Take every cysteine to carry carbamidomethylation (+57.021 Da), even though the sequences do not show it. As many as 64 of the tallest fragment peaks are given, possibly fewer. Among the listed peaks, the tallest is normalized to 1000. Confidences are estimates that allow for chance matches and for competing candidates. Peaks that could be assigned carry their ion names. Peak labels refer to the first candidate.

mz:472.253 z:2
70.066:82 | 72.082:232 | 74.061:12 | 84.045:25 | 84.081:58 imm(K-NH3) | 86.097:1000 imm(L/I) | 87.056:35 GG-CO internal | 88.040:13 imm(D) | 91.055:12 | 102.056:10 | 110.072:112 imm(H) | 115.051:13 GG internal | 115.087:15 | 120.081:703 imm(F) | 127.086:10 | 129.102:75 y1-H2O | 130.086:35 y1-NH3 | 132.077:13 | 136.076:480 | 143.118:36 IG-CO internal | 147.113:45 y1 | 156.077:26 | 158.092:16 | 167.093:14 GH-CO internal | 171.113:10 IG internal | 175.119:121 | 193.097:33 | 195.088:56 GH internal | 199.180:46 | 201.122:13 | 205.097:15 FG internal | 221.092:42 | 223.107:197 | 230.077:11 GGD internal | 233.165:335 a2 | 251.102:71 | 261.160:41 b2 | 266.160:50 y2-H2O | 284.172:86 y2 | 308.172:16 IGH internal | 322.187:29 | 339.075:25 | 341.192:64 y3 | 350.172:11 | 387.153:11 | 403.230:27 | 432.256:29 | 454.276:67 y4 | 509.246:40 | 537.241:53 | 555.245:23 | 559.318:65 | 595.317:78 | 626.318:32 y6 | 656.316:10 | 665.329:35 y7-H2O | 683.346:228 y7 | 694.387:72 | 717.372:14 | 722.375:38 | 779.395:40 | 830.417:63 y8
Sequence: LFGGDIGHK, probability 99%
Modified residues: none
Formula: C43H66N12O12
Explained intensity: 62%
Bonds covered: 7 of 8
Protein: Bet v I/Major latex protein domain-containing protein (LOC100500325, C6T1D7)
Order taken from the database: G4-D5

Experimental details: Organism: Glycine max. Sample conditions: material: leaf; setting: growth chamber, vermiculite; time: 28 days after planting. Cleaved with trypsin. Data were collected on Q Exactive HF.